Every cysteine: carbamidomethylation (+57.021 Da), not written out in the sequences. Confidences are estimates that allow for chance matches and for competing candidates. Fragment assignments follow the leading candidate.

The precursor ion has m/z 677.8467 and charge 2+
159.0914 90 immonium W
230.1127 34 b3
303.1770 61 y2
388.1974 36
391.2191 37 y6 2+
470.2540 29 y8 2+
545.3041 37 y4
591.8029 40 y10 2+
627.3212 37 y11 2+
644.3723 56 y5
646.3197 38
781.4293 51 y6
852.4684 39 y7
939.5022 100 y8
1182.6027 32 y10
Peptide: TAGWSAHVIEQR - 99%
Monoisotopic mass: 1353.6789 Da | Share of listed intensity explained: 90% | Cleavages seen: 9 of 11 | Precursor neutral mass: 1353.679 Da

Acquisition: Recorded for this sample: material: biological traces on historical clothing; extract: SDS-PAGE single band, trypsin digest. The peptides result from digestion with trypsin. Run on Orbitrap Astral.